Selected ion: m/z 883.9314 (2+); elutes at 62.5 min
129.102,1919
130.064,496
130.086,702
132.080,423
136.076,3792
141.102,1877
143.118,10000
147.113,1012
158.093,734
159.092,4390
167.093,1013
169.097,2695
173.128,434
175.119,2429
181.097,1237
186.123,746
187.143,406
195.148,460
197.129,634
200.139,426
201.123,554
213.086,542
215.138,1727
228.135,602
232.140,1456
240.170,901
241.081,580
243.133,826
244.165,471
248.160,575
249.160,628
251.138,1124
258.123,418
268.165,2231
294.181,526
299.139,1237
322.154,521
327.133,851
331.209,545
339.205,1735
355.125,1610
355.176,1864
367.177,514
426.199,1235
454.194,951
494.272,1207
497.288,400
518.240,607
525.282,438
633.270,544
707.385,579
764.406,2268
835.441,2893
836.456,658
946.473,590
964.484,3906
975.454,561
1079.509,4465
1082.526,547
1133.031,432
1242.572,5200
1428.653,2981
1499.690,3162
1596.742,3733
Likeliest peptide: (+57.02)-IPAWYDEAGNVYVGR [favoured, 80%]
Precursor neutral mass: 1765.848 Da
Ion assignments: [(136.076, "imm. Y"), (141.102, "internal PA-CO"), (143.118, "a1"), (158.093, "y1-NH3"), (159.092, "imm. W"), (169.097, "internal PA"), (175.119, "y1"), (232.140, "y2"), (240.170, "a2"), (258.123, "internal AW"), (268.165, "b2"), (331.209, "y3"), (339.205, "b3"), (355.176, "internal PAW"), (494.272, "y4"), (497.288, "a4"), (518.240, "internal PAWY"), (525.282, "b4"), (633.270, "internal PAWYD"), (707.385, "y6"), (764.406, "y7"), (835.441, "y8"), (946.473, "y9-H2O"), (964.484, "y9"), (1079.509, "y10"), (1242.572, "y11"), (1428.653, "y12"), (1499.690, "y13"), (1596.742, "y14")]

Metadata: The sample comes from Escherichia coli. Enzyme used for proteolysis: trypsin. Recorded with HCD fragmentation (instrument: Q Exactive).